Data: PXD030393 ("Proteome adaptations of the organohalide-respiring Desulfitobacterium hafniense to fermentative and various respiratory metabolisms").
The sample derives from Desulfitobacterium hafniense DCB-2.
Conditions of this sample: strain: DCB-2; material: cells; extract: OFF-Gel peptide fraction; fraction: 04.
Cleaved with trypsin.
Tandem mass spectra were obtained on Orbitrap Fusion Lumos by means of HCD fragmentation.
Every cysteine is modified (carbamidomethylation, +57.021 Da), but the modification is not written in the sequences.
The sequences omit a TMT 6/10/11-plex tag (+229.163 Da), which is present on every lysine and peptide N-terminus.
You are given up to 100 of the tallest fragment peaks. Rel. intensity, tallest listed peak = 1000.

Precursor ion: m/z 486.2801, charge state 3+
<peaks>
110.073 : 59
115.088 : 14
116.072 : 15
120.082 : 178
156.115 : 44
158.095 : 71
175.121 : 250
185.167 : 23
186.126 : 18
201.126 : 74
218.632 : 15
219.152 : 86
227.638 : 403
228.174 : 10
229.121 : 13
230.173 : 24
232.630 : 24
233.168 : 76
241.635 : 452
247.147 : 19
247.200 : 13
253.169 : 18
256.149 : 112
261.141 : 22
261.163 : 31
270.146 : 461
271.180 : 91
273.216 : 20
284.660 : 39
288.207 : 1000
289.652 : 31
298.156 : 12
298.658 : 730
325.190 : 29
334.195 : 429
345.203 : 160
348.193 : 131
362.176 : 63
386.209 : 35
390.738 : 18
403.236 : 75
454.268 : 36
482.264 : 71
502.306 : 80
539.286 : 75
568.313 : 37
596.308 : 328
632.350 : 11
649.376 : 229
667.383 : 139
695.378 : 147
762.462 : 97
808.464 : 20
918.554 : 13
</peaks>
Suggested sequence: DHGGVIFVDLR
Confidence: secure, 99%
Molecular formula: C63[13C]4H106N17[15N]O18; Backbone bonds with an ion: 10 of 10; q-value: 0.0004; Protein: Aspartate--tRNA(Asp/Asn) ligase (aspS, B8FQR6); Observed mass: 1455.818 Da
Peak identities: Imm-H = 110.073, Imm-F = 120.082, y1-NH3 = 158.095, y1 = 175.121, internal DL-CO = 201.126, internal FV-CO = 219.152, internal DL = 229.121, intact tag = 230.173, b2-H2O++ = 232.630, internal IF-CO = 233.168, b2++ = 241.635, internal FV = 247.147, b3-H2O++ = 261.141, internal IF = 261.163, b3++ = 270.146, y2-NH3 = 271.180, y2 = 288.207, b4-H2O++ = 289.652, b4++ = 298.658, y5++ = 325.190, b1 = 345.203, b5++ = 348.193, internal FVD = 362.176, y3-NH3 = 386.209, y3 = 403.236, a2 = 454.268, b2 = 482.264, y4 = 502.306, b3 = 539.286, a4 = 568.313, b4 = 596.308, y5-NH3 = 632.350, y5 = 649.376, a5 = 667.383, b5 = 695.378, y6 = 762.462, b6 = 808.464, y8 = 918.554